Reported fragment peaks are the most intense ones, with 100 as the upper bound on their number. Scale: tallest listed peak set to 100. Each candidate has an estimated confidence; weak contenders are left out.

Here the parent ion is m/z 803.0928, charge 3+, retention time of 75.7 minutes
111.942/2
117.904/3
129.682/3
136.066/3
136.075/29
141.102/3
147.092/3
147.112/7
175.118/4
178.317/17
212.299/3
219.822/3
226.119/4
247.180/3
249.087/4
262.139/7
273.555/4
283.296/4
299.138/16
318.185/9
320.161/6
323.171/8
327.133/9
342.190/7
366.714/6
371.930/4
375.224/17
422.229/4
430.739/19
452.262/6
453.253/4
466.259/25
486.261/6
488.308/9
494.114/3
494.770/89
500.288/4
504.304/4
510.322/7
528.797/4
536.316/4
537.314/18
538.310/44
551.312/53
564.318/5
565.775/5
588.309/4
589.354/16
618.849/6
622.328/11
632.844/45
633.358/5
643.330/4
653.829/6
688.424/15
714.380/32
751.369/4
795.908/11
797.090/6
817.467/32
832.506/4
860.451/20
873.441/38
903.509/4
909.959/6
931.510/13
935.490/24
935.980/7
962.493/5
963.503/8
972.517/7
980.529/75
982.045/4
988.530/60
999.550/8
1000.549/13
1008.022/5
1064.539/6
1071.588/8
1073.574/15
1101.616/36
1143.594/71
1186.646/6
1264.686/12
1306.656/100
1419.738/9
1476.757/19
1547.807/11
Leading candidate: ANRPVPPQAGIYYYEVTILDK (very high, 99%)
Modified residues: none
Chemical formula: C112H171N27O32
Calculated mass: 2406.2583 Da
Precursor mass error: -0.7 ppm
Explained intensity: 78%
Backbone bonds with an ion: 17 of 20
Explained peaks: 1306.656 y10; 494.770 b10++; 980.529 y8; 1143.594 y9; 988.530 b10; 551.312 b11++; 632.844 b12++; 538.310 b5; 1101.616 b11; 817.467 y7; 714.380 b13++; 136.075 imm. Y; 466.259 b9++; 935.490 y16++; 430.739 b8++; 1476.757 y12; 375.224 y3; 589.354 y5; 299.138 YY-CO internal; 1073.574 b19++; 688.424 y6; 931.510 b9; 1264.686 b12; 795.908 b14++; 1547.807 y13; 327.133 YY internal; 488.308 y4; 318.185 b6++; 1419.738 y11; 963.503 y8-NH3; 323.171 PPQ internal; 262.139 y2; 147.112 y1; 342.190 b3; 797.090 precursor-H2O+++; 909.959 b16++; 486.261 b10-NH3++; 366.714 b7++; 653.829 y10++; 564.318 PPQAGI internal; 1008.022 b18-H2O++; 422.229 b8-NH3++; 226.119 PQ internal

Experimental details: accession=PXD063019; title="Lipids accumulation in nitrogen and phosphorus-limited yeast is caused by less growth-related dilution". Species listed for the study: Yarrowia lipolytica and Rhodotorula toruloides. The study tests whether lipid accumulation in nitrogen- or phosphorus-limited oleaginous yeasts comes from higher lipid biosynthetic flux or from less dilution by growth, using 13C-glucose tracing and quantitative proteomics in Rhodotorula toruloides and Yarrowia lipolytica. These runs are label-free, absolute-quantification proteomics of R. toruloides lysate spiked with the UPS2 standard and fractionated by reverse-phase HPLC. Recorded for this sample: strain: IFO0880; material: cells; method: label-free data-dependent acquisition, Orbitrap Fusion Lumos. The digest was prepared with trypsin. The data were collected using HCD fragmentation.